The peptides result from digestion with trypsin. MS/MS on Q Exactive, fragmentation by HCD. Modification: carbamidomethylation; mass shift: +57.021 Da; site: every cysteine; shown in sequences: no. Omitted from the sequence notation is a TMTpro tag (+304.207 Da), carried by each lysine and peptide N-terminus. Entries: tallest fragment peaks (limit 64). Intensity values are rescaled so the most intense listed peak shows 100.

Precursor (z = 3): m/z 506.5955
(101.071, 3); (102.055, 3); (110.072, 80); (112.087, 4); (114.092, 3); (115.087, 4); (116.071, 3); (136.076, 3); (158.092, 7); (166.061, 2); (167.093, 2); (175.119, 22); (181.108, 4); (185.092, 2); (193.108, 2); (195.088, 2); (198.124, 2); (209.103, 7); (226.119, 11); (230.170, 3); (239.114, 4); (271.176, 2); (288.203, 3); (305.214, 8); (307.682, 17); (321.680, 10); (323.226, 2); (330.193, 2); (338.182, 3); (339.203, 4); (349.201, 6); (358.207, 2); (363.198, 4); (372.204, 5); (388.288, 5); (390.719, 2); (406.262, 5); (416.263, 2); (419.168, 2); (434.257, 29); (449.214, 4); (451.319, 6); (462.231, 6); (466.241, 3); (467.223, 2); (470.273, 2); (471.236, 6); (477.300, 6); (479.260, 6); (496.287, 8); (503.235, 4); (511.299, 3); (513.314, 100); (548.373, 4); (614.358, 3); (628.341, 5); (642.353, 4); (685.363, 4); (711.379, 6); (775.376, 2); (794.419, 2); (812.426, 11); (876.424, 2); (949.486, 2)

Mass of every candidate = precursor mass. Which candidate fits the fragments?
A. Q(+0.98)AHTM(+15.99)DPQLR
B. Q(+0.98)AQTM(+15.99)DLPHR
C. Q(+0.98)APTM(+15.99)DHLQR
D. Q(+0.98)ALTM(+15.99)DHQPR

Pick A, Q(+0.98)AHTM(+15.99)DPQLR.

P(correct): 0.99
Explained peaks:
- y1, 175.119
- y2, 288.203
- y3, 416.263
- y4, 513.314
- y5, 628.341
- y6, 775.376
- y7, 876.424
- b1, 434.257
- b3, 642.353
- b3²⁺, 321.680
- b4²⁺, 372.204
- b6²⁺, 503.235
- y1-NH3, 158.092
- y2-NH3, 271.176
- y4-NH3, 496.287
- y6-CH4SO, 711.379
- y7-CH4SO, 812.426
- y8-CH4SO, 949.486
- b4-H2O²⁺, 363.198
- a1, 406.262
- a2, 477.300
- a3, 614.358
- internal AH-CO, 181.108
- internal PQ-CO, 198.124
- internal AH, 209.103
- internal PQ, 226.119
- internal HT, 239.114
- internal PQL, 339.203
- imm(Q), 101.071
- imm(H), 110.072
- imm(R-NH3), 112.087
- intact tag, 305.214